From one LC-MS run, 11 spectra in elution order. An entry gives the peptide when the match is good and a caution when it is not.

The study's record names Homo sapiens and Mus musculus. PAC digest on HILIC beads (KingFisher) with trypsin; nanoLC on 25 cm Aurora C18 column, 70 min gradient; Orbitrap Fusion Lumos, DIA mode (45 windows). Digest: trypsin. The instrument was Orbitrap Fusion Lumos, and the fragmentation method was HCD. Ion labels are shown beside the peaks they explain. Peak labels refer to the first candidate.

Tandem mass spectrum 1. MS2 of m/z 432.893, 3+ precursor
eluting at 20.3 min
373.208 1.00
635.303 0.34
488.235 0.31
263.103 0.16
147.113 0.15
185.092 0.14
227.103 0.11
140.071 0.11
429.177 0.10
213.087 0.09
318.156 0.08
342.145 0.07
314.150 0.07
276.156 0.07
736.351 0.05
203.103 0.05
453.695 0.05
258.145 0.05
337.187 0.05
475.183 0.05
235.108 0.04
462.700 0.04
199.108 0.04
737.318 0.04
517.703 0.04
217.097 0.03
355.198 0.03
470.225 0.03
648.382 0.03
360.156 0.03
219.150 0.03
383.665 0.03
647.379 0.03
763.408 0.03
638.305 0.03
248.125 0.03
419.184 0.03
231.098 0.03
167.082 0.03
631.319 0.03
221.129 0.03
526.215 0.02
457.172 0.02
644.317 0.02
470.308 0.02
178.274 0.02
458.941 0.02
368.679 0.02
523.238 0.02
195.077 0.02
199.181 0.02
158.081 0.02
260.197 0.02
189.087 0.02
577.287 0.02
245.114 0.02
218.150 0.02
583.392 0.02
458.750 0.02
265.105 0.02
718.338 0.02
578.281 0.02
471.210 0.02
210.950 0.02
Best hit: none found

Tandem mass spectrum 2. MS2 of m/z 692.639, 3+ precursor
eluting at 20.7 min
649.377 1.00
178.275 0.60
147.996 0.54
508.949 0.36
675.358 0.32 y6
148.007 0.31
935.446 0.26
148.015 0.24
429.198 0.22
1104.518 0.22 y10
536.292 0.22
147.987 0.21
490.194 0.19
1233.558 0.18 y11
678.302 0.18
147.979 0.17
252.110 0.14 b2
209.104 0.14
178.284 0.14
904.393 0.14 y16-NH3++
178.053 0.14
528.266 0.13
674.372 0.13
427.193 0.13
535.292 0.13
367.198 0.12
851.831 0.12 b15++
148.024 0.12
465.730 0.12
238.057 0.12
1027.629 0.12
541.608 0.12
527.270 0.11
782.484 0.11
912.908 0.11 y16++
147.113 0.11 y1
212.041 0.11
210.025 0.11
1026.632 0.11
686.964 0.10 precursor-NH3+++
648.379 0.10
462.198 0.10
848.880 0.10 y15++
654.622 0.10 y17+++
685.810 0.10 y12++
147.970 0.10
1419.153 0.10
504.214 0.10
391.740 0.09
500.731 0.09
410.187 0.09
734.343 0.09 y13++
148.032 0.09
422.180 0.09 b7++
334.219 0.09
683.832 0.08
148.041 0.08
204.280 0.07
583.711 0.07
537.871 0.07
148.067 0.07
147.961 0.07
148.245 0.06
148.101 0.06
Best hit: [Carbamyl]-AHQDNPHEGEDQVSDQVK
Confidence: 0.65
Lower-ranked matches: -

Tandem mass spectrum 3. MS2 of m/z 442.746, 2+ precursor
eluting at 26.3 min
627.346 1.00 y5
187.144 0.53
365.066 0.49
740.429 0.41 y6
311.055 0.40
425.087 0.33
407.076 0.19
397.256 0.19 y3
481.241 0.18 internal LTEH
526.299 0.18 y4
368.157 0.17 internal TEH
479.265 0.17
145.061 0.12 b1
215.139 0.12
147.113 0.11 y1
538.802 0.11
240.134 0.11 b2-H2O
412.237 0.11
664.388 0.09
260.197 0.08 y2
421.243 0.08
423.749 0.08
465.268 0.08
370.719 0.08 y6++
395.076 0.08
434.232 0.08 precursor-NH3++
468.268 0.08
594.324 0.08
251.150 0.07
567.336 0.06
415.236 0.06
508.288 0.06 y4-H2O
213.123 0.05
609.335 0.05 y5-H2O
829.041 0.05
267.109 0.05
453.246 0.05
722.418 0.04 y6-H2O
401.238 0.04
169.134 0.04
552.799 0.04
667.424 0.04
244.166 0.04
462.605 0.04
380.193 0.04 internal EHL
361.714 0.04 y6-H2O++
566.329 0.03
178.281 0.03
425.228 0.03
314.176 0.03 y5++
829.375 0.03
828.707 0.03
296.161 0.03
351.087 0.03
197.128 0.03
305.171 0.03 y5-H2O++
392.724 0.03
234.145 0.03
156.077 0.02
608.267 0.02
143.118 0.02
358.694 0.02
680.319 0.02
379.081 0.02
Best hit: [Carbamyl]-TLTEHLK
Confidence: 0.85
Lower-ranked matches: -
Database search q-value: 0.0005
Order taken from the database: none

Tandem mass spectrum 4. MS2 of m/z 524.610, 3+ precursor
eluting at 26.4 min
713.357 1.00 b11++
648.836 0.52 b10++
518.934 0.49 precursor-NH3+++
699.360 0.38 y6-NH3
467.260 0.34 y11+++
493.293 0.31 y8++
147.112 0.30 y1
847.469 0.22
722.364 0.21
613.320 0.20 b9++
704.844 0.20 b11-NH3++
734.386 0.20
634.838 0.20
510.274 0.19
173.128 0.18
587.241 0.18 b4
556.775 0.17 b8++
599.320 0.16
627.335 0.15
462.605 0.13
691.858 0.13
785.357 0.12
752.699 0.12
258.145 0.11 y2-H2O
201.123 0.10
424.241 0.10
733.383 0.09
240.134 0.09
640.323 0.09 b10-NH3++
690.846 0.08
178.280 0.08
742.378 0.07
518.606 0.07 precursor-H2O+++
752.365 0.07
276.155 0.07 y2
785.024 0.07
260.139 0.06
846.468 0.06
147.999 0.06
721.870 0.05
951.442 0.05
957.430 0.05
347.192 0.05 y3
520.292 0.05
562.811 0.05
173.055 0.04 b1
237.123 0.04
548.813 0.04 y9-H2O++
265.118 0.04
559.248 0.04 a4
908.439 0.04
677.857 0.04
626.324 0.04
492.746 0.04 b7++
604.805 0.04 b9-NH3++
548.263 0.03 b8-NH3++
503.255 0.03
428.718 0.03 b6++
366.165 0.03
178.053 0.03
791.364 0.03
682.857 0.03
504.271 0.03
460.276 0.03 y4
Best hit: [Carbamyl]-EEREIRQQLAEK
Confidence: 0.85
Lower-ranked matches: -
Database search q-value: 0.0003
Order taken from the database: E2-E4, I5-R6

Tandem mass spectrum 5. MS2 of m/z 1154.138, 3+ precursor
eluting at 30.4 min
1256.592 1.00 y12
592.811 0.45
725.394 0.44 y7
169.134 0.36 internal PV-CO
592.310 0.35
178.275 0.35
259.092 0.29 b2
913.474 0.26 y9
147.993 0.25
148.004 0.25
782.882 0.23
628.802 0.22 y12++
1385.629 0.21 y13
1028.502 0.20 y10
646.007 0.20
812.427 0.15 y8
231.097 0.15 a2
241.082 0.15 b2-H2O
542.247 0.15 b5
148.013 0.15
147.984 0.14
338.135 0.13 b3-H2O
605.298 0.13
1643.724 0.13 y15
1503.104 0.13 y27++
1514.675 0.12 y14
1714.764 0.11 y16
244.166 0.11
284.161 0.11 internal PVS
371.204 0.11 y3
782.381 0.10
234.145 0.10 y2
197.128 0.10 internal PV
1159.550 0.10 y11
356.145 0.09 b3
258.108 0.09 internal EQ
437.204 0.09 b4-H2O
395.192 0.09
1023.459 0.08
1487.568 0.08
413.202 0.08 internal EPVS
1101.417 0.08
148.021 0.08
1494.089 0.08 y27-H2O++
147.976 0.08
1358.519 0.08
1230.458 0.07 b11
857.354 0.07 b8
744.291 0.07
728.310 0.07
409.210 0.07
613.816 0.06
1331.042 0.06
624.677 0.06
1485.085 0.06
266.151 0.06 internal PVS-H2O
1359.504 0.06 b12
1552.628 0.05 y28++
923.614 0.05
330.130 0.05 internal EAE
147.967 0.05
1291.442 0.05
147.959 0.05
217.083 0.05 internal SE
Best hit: EEPVSEEGEEDEEQEAEEEPMDTSPSGLHSK selected as M+1
Confidence: 0.98
Lower-ranked matches: -
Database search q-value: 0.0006
Protein match: DNA-directed RNA polymerase III subunit RPC5 (POLR3E, Q9NVU0)
Order taken from the database: E6-G8, E9-D11, E13-E15, P25-L28, S30-K31

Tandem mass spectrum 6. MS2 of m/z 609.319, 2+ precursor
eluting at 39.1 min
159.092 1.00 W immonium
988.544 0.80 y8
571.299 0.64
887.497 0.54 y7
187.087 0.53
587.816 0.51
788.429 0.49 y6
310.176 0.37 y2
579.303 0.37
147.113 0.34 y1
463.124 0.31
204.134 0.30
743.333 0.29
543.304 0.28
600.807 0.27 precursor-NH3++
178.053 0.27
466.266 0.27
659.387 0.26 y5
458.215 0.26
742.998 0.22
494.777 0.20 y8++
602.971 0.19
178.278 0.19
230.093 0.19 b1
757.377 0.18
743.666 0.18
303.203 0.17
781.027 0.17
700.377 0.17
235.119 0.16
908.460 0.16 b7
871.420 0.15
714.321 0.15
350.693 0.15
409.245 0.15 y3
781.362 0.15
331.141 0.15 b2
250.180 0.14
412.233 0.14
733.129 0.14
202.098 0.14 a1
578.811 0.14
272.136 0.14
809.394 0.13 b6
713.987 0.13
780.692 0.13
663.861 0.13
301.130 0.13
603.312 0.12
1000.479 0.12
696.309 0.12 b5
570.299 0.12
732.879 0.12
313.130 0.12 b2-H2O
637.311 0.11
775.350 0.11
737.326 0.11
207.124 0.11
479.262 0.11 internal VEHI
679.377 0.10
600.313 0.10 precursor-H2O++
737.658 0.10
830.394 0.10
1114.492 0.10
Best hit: [Carbamyl]-WTVEHIVYK
Confidence: 0.85
Lower-ranked matches: -
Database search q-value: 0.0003
Protein match: DNA mismatch repair protein Mlh1 (MLH1, P40692)
Order taken from the database: none

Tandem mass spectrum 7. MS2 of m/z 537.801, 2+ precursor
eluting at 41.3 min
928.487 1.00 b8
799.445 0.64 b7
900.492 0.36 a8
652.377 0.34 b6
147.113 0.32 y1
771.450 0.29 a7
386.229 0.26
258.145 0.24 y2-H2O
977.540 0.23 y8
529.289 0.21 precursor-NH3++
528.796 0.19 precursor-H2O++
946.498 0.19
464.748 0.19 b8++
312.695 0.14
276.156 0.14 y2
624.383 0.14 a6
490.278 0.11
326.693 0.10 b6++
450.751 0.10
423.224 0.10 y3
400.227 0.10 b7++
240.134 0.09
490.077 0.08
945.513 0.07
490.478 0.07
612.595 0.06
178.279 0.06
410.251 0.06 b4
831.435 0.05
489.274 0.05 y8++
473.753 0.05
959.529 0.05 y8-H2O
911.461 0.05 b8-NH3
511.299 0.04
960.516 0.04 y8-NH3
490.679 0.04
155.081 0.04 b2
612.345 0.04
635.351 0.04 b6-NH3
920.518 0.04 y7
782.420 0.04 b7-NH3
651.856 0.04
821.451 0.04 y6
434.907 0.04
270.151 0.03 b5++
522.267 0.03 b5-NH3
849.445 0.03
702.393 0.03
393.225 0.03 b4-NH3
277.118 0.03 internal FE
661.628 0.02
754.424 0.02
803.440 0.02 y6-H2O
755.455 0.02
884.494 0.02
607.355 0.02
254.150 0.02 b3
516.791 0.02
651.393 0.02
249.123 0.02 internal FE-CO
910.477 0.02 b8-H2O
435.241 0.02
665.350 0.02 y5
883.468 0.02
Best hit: PGVRELFEK
Confidence: 0.99
Lower-ranked matches: -
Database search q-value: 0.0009
Specificity: one end was not made by the enzyme
Order taken from the database: none

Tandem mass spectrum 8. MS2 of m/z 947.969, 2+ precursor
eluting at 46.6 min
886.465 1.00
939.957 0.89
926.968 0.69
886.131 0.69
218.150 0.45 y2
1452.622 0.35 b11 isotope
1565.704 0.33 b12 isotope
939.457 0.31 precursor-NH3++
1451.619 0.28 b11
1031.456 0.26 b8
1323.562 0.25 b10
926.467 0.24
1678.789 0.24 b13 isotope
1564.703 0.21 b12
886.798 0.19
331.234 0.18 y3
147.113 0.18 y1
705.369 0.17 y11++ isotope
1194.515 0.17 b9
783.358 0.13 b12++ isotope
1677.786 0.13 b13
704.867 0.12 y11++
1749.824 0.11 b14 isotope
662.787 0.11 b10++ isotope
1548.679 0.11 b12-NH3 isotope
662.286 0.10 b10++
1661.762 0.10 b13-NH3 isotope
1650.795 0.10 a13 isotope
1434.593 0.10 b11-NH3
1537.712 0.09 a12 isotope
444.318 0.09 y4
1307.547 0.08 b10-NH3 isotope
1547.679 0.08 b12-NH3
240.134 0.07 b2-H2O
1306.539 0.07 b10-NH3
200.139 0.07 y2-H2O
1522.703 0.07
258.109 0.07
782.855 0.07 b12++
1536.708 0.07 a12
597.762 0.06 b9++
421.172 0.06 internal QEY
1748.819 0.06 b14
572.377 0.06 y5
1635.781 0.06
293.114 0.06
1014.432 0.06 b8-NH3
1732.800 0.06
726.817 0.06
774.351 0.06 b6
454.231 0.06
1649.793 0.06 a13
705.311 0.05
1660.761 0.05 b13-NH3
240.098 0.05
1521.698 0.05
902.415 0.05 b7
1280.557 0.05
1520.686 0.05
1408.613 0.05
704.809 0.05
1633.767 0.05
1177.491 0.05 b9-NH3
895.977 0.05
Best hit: [Carbamyl]-TLNDMRQEYEQLIAK
Confidence: 0.65
Lower-ranked matches: -

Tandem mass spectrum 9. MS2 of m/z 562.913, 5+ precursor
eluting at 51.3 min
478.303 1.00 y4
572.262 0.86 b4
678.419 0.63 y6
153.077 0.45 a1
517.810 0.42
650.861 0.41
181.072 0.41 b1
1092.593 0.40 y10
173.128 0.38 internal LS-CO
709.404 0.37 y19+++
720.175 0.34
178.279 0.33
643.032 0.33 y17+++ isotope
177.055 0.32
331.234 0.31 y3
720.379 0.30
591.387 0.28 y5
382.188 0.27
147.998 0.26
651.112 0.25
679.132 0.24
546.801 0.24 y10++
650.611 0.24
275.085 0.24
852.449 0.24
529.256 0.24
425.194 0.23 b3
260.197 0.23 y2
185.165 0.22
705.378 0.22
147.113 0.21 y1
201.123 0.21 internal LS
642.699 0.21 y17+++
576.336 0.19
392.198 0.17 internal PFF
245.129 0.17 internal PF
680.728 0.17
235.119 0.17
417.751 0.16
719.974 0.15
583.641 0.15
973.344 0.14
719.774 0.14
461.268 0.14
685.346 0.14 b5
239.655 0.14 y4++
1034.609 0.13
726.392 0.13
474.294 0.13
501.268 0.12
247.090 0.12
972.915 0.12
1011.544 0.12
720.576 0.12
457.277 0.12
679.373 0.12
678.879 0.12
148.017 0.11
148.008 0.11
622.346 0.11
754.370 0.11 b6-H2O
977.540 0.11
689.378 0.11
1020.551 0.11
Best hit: [Carbamyl]-HPFFLSLGERIHKLPDTTSIFALK
Confidence: 0.90
Lower-ranked matches: -
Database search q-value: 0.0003
Order taken from the database: P2-F3, S6-L7, G8-L14, P15-T18

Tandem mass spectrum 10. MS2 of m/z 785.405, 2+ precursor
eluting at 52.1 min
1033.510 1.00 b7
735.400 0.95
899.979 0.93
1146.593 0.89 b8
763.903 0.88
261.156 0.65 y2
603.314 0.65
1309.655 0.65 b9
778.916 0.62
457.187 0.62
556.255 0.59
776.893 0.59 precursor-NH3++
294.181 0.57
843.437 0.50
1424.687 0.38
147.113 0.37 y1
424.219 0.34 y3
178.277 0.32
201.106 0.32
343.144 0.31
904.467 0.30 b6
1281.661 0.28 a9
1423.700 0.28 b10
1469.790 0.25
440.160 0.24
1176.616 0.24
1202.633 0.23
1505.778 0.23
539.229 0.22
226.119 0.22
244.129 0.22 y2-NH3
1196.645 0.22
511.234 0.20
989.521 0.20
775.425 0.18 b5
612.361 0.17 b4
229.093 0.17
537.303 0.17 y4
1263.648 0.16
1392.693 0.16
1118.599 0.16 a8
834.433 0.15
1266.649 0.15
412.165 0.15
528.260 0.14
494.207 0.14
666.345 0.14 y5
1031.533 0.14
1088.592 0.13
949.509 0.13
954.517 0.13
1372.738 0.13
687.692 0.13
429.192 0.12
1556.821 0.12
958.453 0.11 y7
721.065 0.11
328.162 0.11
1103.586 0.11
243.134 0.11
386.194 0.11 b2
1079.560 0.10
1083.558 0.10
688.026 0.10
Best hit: [Carbamyl]-WRLLYEELYNK
Confidence: 0.70
Lower-ranked matches: -

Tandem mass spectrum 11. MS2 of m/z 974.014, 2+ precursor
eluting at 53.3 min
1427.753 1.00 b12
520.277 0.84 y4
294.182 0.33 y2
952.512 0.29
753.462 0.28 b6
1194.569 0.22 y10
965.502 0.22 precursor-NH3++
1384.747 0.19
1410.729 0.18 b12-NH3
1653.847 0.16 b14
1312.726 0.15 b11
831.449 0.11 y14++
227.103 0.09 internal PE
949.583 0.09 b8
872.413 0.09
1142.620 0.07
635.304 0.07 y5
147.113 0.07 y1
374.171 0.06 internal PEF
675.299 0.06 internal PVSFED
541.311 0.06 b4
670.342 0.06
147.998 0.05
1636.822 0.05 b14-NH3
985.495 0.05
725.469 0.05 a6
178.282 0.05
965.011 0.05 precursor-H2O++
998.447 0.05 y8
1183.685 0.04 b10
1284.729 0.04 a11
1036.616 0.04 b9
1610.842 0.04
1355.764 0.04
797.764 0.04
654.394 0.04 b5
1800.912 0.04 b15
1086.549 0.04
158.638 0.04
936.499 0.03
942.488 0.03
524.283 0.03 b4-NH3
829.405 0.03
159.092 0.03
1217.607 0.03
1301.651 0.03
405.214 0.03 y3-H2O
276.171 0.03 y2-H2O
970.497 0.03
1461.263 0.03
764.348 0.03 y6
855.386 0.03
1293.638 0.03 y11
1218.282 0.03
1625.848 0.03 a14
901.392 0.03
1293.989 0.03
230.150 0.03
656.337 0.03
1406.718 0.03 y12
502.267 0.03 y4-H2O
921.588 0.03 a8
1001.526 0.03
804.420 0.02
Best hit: [Carbamyl]-LEVRLVPVSFEDPEFK
Confidence: 0.80
Lower-ranked matches: -